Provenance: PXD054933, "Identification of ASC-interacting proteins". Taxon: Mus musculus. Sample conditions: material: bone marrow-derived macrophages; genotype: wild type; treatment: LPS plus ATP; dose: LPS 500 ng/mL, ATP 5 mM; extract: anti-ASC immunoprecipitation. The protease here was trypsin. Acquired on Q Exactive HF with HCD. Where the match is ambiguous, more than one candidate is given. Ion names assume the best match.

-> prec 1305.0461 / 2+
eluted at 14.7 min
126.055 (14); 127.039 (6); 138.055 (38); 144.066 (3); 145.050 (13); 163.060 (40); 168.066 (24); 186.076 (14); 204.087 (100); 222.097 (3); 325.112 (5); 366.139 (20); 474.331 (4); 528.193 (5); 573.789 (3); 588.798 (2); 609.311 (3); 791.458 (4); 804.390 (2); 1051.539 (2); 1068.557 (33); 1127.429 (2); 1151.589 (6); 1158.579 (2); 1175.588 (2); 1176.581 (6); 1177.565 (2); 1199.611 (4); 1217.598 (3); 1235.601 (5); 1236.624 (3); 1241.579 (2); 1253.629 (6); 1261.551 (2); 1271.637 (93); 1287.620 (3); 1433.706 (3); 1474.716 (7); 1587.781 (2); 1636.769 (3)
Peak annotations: 474.331 y4, 791.458 y7 +TTD, 804.390 b7-NH3, 138.055 oxonium HexNAc fragment, 144.066 oxonium HexNAc fragment, 168.066 oxonium HexNAc-2H2O, 186.076 oxonium HexNAc-H2O, 204.087 oxonium HexNAc, 366.139 oxonium HexHexNAc, 528.193 oxonium Hex2HexNAc, 1068.557 Y0, 1271.637 Y1, 1474.716 Y2, 1636.769 Y3
Suggested sequence: N(+1540.53)YTTDLLTK
Estimated confidence: probable, 90%
Modifications: an N-glycan of composition HexNAc2Hex7 on N1
Formula: C105H173N13O62
Mass error: -0.3 ppm
Matched intensity: 71%
Order not shown by the fragments: N1-Y2, T3-D5, L6-K9